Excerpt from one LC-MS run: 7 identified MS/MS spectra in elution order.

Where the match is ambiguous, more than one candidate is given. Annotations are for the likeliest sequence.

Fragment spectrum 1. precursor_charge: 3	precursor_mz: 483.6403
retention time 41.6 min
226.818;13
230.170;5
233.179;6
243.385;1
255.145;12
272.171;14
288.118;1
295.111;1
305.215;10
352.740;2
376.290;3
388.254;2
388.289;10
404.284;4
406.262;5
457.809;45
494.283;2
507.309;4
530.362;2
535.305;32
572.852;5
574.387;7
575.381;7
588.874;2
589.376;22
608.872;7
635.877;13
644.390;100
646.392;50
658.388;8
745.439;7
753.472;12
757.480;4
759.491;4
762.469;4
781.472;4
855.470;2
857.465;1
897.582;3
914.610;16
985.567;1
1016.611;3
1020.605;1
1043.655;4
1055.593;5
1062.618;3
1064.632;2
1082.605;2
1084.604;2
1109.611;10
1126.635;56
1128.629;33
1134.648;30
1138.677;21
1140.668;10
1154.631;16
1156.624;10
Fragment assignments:
y2+: 272.171
y3++: 352.740
y5+: 914.610
y5++: 457.809
y6+: 1043.655
b1+: 406.262
b2+: 535.305
b4+: 745.439
b5++: 589.376
y2-NH3+: 255.145
y5-NH3+: 897.582
a2+: 507.309
tag ion: 305.215
Putative peptide: (+304.21)-TEPLK(+304.21)PR, probability 90%

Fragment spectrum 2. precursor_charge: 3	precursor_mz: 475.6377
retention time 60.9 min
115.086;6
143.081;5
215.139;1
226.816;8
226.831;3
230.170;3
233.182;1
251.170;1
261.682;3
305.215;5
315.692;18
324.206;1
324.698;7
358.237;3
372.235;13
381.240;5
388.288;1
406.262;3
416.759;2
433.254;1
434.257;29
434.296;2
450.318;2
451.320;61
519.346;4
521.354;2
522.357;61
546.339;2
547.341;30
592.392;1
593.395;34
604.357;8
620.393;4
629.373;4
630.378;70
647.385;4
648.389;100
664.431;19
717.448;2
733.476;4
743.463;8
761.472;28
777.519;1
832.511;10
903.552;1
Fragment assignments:
y1+: 451.320
y2+: 522.357
y2++: 261.682
y3+: 593.395
y4+: 664.431
y5+: 777.519
b1+: 434.257
b2+: 547.341
b3+: 648.389
b4+: 761.472
b5+: 832.511
b6+: 903.552
y1-NH3+: 434.296
y4-NH3++: 324.206
b3-H2O+: 630.378
b4-H2O+: 743.463
a1+: 406.262
a2+: 519.346
a3+: 620.393
a4+: 733.476
internal-AA-CO: 115.086
internal-AA: 143.081
internal-IT: 215.139
tag ion: 305.215
Putative peptide: (+304.21)-EITIAAAK(+304.21), probability 99%

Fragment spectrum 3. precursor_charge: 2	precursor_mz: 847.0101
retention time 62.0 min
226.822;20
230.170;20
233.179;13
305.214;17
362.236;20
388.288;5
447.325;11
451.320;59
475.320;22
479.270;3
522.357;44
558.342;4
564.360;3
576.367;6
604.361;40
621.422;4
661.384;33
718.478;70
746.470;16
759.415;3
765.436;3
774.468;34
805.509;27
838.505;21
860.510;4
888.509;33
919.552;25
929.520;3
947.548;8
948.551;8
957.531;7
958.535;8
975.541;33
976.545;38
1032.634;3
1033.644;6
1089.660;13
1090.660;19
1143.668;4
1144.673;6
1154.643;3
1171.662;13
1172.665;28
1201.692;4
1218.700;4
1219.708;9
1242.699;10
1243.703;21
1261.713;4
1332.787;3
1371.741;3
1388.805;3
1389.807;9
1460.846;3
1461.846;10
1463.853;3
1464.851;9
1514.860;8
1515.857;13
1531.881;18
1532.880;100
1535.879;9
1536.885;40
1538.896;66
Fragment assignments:
y1+: 451.320
y2+: 522.357
y3+: 621.422
y4+: 718.478
y5+: 805.509
y6+: 919.552
y7+: 1032.634
y8+: 1089.660
y9+: 1218.700
b1+: 362.236
b2+: 475.320
b3+: 604.361
b4+: 661.384
b5+: 774.468
b6+: 888.509
b7+: 975.541
b9+: 1171.662
b10+: 1242.699
b7-H2O+: 957.531
b9-NH3+: 1154.643
a2+: 447.325
a3+: 576.367
a5+: 746.470
a6+: 860.510
a7+: 947.548
a9+: 1143.668
tag ion: 305.214
a7+ isotope: 948.551
b7-H2O+ isotope: 958.535
b7+ isotope: 976.545
Putative peptide: (+304.21)-GLEGINSPVAK(+304.21), probability 99%

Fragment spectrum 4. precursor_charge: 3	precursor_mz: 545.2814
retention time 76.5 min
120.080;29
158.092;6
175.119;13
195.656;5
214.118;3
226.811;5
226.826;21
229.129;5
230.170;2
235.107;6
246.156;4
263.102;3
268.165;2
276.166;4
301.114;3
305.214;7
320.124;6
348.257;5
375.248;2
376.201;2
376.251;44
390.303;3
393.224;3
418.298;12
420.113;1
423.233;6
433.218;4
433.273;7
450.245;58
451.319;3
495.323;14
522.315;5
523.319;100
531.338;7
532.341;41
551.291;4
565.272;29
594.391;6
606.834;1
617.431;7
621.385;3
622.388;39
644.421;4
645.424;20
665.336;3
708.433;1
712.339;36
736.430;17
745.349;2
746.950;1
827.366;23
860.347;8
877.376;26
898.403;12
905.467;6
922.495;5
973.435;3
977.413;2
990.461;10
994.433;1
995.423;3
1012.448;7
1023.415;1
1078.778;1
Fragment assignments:
y1+: 175.119
y2+: 246.156
y3+: 393.224
y4+: 450.245
y5+: 565.272
y6+: 712.339
y7+: 827.366
y8+: 898.403
y9+: 1012.448
b1+: 376.251
b2+: 523.319
b3+: 622.388
b4+: 736.430
b6+: 922.495
y1-NH3+: 158.092
y2-NH3+: 229.129
y3-NH3+: 376.201
y4-NH3+: 433.218
y9-H2O+: 994.433
y9-NH3+: 995.423
b6-NH3+: 905.467
a1+: 348.257
a2+: 495.323
a3+: 594.391
a4+: 708.433
internal-VN: 214.118
internal-DF-CO: 235.107
internal-DF: 263.102
internal-NAD: 301.114
internal-FDG: 320.124
Imm-F: 120.080
tag ion: 305.214
Putative peptide: (+304.21)-AFVNADFDGFAR, probability 99%

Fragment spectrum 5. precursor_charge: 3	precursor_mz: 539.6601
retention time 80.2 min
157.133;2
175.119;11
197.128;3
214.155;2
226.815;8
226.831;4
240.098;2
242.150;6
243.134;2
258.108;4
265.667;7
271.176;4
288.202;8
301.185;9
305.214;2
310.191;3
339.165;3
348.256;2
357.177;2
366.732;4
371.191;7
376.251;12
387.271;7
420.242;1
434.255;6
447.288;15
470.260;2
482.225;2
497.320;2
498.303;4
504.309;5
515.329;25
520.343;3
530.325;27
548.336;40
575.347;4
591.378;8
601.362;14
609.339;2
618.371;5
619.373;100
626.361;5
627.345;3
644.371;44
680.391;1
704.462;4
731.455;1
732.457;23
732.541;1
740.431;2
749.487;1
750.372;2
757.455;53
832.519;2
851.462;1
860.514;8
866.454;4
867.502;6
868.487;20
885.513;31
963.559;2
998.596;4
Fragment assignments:
y1+: 175.119
y2+: 288.202
y3+: 387.271
y4+: 515.329
y5+: 644.371
y6+: 757.455
y7+: 885.513
y8+: 998.596
b1+: 376.251
b2+: 447.288
b3+: 548.336
b4+: 619.373
b5+: 732.457
b6+: 860.514
y2-NH3+: 271.176
y4-H2O+: 497.320
y4-NH3+: 498.303
y5-H2O+: 626.361
y5-NH3+: 627.345
y6-NH3+: 740.431
y7-H2O+: 867.502
y7-NH3+: 868.487
y7-H2O++: 434.255
b3-H2O+: 530.325
b4-H2O+: 601.362
a1+: 348.256
a3+: 520.343
a4+: 591.378
a5+: 704.462
a6+: 832.519
internal-LQ-CO: 214.155
internal-EQ-H2O: 240.098
internal-LQ: 242.150
internal-LE: 243.134
internal-EQ: 258.108
internal-EQV-H2O: 339.165
internal-EQV: 357.177
internal-QLE: 371.191
internal-LEQV: 470.260
tag ion: 305.214
Putative peptide: (+304.21)-AATALQLEQVLR, probability 99%

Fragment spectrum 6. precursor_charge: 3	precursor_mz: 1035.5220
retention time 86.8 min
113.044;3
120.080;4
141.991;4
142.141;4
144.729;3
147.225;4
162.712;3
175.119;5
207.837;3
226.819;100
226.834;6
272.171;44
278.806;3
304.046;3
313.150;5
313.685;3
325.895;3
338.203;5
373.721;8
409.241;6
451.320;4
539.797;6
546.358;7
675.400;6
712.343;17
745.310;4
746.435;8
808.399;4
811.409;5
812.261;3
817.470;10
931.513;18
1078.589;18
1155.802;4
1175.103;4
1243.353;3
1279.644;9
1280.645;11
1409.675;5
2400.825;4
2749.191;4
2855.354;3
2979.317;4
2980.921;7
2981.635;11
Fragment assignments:
y1+: 175.119
y2+: 272.171
y6+: 712.343
y7+: 811.409
y12+: 1279.644
b3+: 546.358
b4+: 675.400
b5+: 746.435
b6+: 817.470
b7+: 931.513
b8+: 1078.589
internal-PNT: 313.150
Imm-F: 120.080
y12+ isotope: 1280.645
Putative peptide: (+304.21)-AGIEAANFPFC(+57.02)TIEPNTGVVPMPDPR, probability 90%

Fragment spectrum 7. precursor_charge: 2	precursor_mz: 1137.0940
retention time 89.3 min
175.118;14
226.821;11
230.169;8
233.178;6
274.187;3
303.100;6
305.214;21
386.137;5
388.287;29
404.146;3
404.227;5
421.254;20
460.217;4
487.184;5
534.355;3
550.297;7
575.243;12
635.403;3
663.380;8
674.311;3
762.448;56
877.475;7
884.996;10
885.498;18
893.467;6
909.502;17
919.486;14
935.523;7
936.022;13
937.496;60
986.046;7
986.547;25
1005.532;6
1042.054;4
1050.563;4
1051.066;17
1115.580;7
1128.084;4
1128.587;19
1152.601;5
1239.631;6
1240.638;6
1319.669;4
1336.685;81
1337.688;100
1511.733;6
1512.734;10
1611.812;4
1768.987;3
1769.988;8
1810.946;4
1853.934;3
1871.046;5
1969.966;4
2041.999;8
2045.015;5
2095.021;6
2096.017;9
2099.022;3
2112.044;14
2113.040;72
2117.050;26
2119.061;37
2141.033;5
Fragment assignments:
y1+: 175.118
y2+: 274.187
y3+: 421.254
y4+: 550.297
y5+: 663.380
y6+: 762.448
y7+: 877.475
y8+: 1005.532
y9+: 1152.601
y10+: 1239.631
y11+: 1336.685
y12+: 1768.987
y12++: 884.996
y13++: 935.523
y14++: 986.046
y15++: 1050.563
b2+: 303.100
b3+: 404.146
b5+: 937.496
b10+: 1511.733
y3-NH3+: 404.227
y11-NH3+: 1319.669
y15-NH3++: 1042.054
b3-H2O+: 386.137
b4-H2O+: 487.184
b5-H2O+: 919.486
a5+: 909.502
prec-H2O++: 1128.084
prec-NH3++: 1128.587
internal-PSFQ: 460.217
internal-TK(+304.21): 534.355
internal-PSFQD: 575.243
internal-TTK(+304.21): 635.403
internal-PSFQDV: 674.311
tag ion: 305.214
y12++ isotope: 885.498
y13++ isotope: 936.022
y10+ isotope: 1240.638
y11+ isotope: 1337.688
Putative peptide: (+42.01)-METTK(+304.21)PSFQDVLEFVR, probability 99%

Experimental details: Proteins were cut into peptides with trypsin. Acquisition instrument: Orbitrap Fusion Lumos.